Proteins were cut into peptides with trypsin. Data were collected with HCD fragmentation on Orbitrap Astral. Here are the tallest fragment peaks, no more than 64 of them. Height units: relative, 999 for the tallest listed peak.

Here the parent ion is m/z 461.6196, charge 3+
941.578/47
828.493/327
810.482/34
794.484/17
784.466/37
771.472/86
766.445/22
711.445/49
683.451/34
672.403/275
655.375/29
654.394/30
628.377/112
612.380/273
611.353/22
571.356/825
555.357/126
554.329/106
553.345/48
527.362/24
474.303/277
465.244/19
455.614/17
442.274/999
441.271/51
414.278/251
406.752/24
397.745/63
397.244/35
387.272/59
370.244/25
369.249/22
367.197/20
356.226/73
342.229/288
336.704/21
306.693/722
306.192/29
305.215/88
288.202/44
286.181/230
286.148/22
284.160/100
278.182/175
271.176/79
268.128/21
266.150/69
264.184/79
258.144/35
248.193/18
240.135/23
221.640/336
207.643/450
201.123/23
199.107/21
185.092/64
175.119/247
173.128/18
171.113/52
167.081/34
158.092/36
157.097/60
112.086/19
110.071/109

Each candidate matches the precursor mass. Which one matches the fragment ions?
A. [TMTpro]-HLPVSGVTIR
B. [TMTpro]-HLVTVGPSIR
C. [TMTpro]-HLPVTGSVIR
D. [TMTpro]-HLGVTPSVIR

Which one? D, [TMTpro]-HLGVTPSVIR.

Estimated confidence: 99%
Fragment assignments:
110.071 → imm(H)
112.086 → imm(R-NH3)
157.097 → internal GV
158.092 → y1-NH3
167.081 → internal PS-H2O
171.113 → internal LG
173.128 → internal VT-CO
175.119 → y1
185.092 → internal PS
199.107 → internal TP
201.123 → internal VT
221.640 → b1(2+)
240.135 → internal GVT-H2O
258.144 → internal GVT
266.150 → internal PSV-H2O
271.176 → y2-NH3
278.182 → b2(2+)
284.160 → internal PSV
286.181 → y5(2+)
288.202 → y2
305.215 → whole tag
306.693 → b3(2+)
336.704 → y6(2+)
356.226 → b4(2+)
370.244 → y3-NH3
387.272 → y3
397.244 → internal PSVI
397.745 → b5-H2O(2+)
406.752 → b5(2+)
414.278 → a1
442.274 → b1
455.614 → prec-H2O(3+)
474.303 → y4
527.362 → a2
553.345 → y5-H2O
554.329 → y5-NH3
555.357 → b2
571.356 → y5
612.380 → b3
654.394 → y6-H2O
655.375 → y6-NH3
672.403 → y6
683.451 → a4
711.445 → b4
771.472 → y7
794.484 → b5-H2O
810.482 → y8-H2O
828.493 → y8
941.578 → y9